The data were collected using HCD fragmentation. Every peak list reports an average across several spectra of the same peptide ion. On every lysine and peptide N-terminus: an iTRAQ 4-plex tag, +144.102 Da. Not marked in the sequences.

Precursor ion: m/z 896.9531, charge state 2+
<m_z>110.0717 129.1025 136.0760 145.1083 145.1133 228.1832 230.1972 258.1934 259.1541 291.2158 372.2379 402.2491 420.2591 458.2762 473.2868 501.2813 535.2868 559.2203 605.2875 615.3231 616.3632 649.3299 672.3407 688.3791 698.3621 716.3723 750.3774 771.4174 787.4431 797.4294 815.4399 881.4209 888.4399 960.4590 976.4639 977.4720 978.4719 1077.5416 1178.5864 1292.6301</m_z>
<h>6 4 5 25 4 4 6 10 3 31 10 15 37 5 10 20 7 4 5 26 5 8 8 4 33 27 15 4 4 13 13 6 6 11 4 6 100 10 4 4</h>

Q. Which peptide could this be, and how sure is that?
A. INENTVPMTNDEK
Reliability: near certain

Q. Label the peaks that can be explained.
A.
291.2158: y1
420.2591: y2
535.2868: y3
649.3299: y4
750.3774: y5
881.4209: y6
978.4719: y7
1077.5416: y8
1178.5864: y9
1292.6301: y10
258.1934: b1
372.2379: b2
501.2813: b3
615.3231: b4
716.3723: b5
815.4399: b6
402.2491: y2-18
960.4590: y7-18
698.3621: b5-18
797.4294: b6-18
230.1972: a1
473.2868: a3
688.3791: a5
787.4431: a6
888.4399: precursor-17^2
559.2203: internal PMTND
145.1083: tag ion

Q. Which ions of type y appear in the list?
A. y1, y2, y3, y4, y5, y6, y7, y8, y9 and y10.

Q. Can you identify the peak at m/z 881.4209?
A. For m/z 881.4209, the assignment is y6: the last 6 residues (MTNDEK), charge 1+.

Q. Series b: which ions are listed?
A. b1, b2, b3, b4, b5 and b6.